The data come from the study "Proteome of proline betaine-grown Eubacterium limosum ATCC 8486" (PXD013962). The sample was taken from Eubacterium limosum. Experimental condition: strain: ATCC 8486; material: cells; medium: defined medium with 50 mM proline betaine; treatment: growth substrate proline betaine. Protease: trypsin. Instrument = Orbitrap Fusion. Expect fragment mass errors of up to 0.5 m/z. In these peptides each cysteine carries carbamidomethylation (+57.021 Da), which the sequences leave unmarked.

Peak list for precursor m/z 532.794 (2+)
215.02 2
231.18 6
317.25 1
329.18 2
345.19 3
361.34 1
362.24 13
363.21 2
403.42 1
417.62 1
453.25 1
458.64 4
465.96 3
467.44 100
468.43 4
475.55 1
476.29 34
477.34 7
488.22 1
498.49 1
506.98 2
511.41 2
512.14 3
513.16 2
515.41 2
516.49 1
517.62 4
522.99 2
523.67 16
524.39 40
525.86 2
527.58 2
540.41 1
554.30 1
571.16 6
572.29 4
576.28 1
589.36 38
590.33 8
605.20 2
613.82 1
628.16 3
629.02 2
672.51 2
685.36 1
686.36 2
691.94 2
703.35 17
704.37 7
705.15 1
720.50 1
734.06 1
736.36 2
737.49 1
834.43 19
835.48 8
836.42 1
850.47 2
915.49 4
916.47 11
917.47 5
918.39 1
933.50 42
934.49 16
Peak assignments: 231.18 y2, 362.24 y3, 476.29 y4, 589.36 y5, 736.36 y6, 850.47 y7, 215.02 b2, 703.35 b6, 834.43 b7, 933.50 b8, 345.19 y3-NH3, 915.49 b8-H2O, 916.47 b8-NH3, 523.67 parent-H2O++, 363.21 y3 13C, 477.34 y4 13C, 590.33 y5 13C, 704.37 b6 13C, 737.49 y6 13C, 835.48 b7 13C, 917.47 b8-NH3 13C, 934.49 b8 13C
Match: TINFLNMVL
Probability: 99%
Could also be: none
Modifications: none
Molecular formula: C49H81N11O13S
Calculated monoisotopic mass: 1063.5736 Da
Bonds covered: 7 of 8
Measured neutral mass: 1063.573 Da